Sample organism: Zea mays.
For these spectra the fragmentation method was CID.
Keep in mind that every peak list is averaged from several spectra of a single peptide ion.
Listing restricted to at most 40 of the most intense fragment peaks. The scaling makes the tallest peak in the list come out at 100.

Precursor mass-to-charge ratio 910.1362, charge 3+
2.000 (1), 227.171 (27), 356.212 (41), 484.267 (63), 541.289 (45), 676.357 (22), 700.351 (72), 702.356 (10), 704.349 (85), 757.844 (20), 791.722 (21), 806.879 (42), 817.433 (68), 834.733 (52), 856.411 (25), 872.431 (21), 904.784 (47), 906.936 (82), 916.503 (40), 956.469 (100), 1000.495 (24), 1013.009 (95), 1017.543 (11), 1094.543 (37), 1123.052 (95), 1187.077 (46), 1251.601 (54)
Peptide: LLEQGYIVTVVDNFHNSVPEALDR
How sure: fairly high
Modified residues: none; Monoisotopic mass: 2727.3868 Da; Cleavages seen: 12 of 23
Fragment annotation: 700.351 [y6], 1000.495 [y9], 806.879 [y14^2+], 856.411 [y15^2+], 906.936 [y16^2+], 956.469 [y17^2+], 1013.009 [y18^2+], 1094.543 [y19^2+], 1123.052 [y20^2+], 1187.077 [y21^2+], 791.722 [y21^3+], 1251.601 [y22^2+], 834.733 [y22^3+], 872.431 [y23^3+], 227.171 [b2], 356.212 [b3], 484.267 [b4], 541.289 [b5], 704.349 [b6], 817.433 [b7], 916.503 [b8], 1017.543 [b9], 676.357 [a6]